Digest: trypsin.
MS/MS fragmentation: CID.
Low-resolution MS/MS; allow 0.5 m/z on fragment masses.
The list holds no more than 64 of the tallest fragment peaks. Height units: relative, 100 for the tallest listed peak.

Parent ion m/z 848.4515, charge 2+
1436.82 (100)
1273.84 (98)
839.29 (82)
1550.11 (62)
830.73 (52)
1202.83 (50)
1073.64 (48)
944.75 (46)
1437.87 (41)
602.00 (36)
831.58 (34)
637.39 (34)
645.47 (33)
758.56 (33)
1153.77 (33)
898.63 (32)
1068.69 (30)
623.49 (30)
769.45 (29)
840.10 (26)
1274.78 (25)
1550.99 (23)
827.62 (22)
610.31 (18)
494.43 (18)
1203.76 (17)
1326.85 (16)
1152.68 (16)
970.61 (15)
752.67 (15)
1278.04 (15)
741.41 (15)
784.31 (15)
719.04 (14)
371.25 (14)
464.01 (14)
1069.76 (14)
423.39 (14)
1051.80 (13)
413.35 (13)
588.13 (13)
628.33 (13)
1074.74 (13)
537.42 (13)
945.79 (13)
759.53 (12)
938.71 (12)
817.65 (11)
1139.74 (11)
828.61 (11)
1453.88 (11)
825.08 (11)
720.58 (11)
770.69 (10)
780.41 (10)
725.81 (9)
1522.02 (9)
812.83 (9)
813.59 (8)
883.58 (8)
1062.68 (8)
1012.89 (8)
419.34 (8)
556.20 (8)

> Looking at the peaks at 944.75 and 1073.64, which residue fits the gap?
Peak-to-peak difference 128.89; matches glutamate (E), residue mass 129.04.

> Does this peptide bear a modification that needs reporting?
None.

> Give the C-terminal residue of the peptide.
Lysine, symbol K.

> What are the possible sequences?
RVYPELSVEEAYIK, 0.99

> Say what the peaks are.
y3+ 423.39
y4+ 494.43
y5+ 623.49
y8+ 938.71
y9+ 1051.80
b3+ 419.34
b5+ 645.47
b6+ 758.56
b8+ 944.75
b9+ 1073.64
b9++ 537.42
b10+ 1202.83
b10++ 602.00
b11+ 1273.84
b11++ 637.39
b12+ 1436.82
b12++ 719.04
b7-H2O+ 827.62
prec-H2O++ 839.29
b6+ M+1 759.53
b7-H2O+ M+1 828.61
b8+ M+1 945.79
b9+ M+1 1074.74
b10+ M+1 1203.76
b11+ M+1 1274.78
b12+ M+1 1437.87

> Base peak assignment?
m/z 1436.82: b12+, the first 12 residues (RVYPELSVEEAY), charge 1+.

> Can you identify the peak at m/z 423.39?
m/z 423.39, ion y3+, the last 3 residues (YIK), charge 1+.

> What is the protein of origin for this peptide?
Aminopeptidase PepS (pepS, A0A0H3K9D2), residues 160 to 173.

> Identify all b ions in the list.
b3, b5, b6, b8, b9, b10, b11 and b12.